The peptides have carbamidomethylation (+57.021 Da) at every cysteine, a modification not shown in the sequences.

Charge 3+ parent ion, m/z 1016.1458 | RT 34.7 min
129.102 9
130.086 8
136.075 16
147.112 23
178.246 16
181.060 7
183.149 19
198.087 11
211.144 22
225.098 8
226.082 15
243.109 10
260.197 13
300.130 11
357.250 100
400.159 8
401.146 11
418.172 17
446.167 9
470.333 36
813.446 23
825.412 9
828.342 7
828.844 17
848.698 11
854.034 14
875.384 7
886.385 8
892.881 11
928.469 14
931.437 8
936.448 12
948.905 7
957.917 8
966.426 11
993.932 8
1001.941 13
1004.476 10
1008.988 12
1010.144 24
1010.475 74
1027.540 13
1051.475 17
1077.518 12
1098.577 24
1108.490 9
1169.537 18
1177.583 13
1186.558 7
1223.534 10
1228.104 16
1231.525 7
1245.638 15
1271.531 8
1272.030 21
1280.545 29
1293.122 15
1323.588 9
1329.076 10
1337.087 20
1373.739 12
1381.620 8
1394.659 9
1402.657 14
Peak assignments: 357.250 [y3] | 1010.475 [precursor-NH3 3+] | 470.333 [y4] | 1280.545 [b22-NH3 2+] | 1010.144 [precursor-H2O 3+] | 1098.577 [y10] | 147.112 [y1] | 813.446 [y7] | 211.144 [internal LP] | 1337.087 [b23-NH3 2+] | 183.149 [internal LP-CO] | 1169.537 [b10-NH3] | 1051.475 [b18-NH3 2+] | 828.844 [b14-NH3 2+] | 1228.104 [y21 2+] | 136.075 [imm(Y)] | 1245.638 [y11] | 226.082 [b2-NH3] | 928.469 [y8] | 1402.657 [y24 2+] | 1177.583 [y20 2+] | 260.197 [y2] | 1001.941 [b17-NH3 2+] | 1027.540 [y9] | 1373.739 [y12] | 1077.518 [y18 2+] | 1008.988 [y17 2+] | 966.426 [b16-NH3 2+] | 892.881 [b15-NH3 2+] | 300.130 [b3] | 243.109 [b2] | 446.167 [b4-NH3] | 129.102 [y1-H2O] | 1108.490 [b19-H2O 2+] | 1381.620 [b12-NH3] | 225.098 [b2-H2O] | 130.086 [y1-NH3] | 875.384 [b8-H2O] | 828.342 [b14-H2O 2+] | 1186.558 [b10]
Assignment: QNGYETSLHRPDCDKFAVDNNDLPIK, confident
Modified residues: only the fixed ones | Monoisotopic mass: 3045.4250 Da | Mass error: -3.1 ppm | Bond coverage: 17 of 25 | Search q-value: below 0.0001 | From protein: Phenylalanine--tRNA ligase beta subunit (pheT, A0A3R8G7F5) | Taxon: Prevotella intermedia

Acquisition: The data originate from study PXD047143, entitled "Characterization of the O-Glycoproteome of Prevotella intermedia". The biological material was derived from Prevotella intermedia ATCC 25611 = DSM 20706. Sample details: strain: ATCC 25611. Protein digestion was performed with trypsin. Mass spectrometer: Orbitrap Fusion Lumos.